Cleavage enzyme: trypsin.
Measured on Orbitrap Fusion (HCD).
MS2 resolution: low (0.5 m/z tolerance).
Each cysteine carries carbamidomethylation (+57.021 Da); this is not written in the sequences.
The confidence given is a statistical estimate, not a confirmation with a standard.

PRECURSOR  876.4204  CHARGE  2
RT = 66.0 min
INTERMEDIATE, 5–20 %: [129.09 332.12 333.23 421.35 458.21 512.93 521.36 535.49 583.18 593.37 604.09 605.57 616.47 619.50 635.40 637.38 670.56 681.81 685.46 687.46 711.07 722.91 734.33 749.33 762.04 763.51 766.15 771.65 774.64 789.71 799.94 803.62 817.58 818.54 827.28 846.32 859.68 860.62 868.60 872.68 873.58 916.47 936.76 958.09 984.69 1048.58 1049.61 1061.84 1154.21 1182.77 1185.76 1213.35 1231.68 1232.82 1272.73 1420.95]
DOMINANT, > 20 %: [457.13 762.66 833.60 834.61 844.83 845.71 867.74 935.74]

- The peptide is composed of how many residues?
  Peptide length = 14 residues.

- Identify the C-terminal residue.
  R (arginine).

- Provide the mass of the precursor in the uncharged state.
  1750.826 Da = 2 × (m/z − 1.00728).

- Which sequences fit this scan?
  FGQFSHLWIDM(ox)AQR, 0.99

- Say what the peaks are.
  m/z 521.36: y4
m/z 749.33: y6
m/z 935.74: y7
m/z 1048.58: y8
m/z 1185.76: y9
m/z 593.37: y9 2+
m/z 1272.73: y10
m/z 774.64: y12 2+
m/z 333.23: b3
m/z 817.58: b7
m/z 1231.68: b10
m/z 616.47: b10 2+
m/z 789.71: b13 2+
m/z 687.46: b6-NH3
m/z 867.74: precursor-H2O 2+
m/z 936.76: y7 isotope
m/z 1232.82: b10 isotope